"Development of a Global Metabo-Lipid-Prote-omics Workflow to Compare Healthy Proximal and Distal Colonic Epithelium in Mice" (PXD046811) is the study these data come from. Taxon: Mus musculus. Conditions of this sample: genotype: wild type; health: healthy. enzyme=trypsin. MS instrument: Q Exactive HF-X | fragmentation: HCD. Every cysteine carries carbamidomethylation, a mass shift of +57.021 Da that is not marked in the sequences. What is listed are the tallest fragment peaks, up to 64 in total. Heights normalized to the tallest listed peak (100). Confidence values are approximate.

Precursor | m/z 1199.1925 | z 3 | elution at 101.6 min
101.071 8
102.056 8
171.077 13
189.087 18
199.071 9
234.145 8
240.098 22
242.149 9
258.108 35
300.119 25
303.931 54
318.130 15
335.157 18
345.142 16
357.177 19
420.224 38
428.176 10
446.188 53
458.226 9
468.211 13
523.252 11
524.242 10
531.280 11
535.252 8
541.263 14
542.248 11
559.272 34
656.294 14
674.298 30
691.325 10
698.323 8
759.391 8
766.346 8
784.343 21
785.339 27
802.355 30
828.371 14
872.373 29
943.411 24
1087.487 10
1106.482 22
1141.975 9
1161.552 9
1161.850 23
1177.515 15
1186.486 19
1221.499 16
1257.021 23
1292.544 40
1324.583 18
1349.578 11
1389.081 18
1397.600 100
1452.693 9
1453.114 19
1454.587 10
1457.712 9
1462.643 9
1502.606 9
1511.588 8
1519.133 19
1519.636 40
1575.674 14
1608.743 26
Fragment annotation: 234.15 (y2), 420.22 (y3), 535.25 (y4), 698.32 (y5), 785.34 (y6), 872.37 (y7), 943.41 (y8), 1106.48 (y9), 1177.52 (y10), 1324.58 (y11), 1608.74 (y14), 1221.50 (y20 2+), 1257.02 (y21 2+), 1292.54 (y22 2+), 1397.60 (y24 2+), 1519.13 (y26 2+), 1575.67 (y27 2+), 189.09 (b2), 318.13 (b3), 446.19 (b4), 559.27 (b5), 674.30 (b6), 802.36 (b7), 1389.08 (y24-NH3 2+), 1453.11 (y25-NH3 2+), 171.08 (b2-H2O), 300.12 (b3-H2O), 428.18 (b4-H2O), 541.26 (b5-H2O), 542.25 (b5-NH3), 656.29 (b6-H2O), 784.34 (b7-H2O), 531.28 (a5), 240.10 (internal EQ-H2O), 242.15 (internal QL), 258.11 (internal EQ), 345.14 (internal SEQ), 357.18 (internal QLD), 458.23 (internal SEQL), 101.07 (imm(Q)), 102.06 (imm(E)), 1519.64 (y26 2+ iso1)
Peptide: TSEQLDQPIAACCFNHN(+0.98)GNIFAYASSYDWSK
Reliability: likely, 75%
Lower-ranked matches: TSEQLDQPIAACCFN(+0.98)HNGNIFAYASSYDWSK, unlikely, 20%
Positional isomers that this scan does not fully resolve.
Precursor neutral mass: 3594.556 Da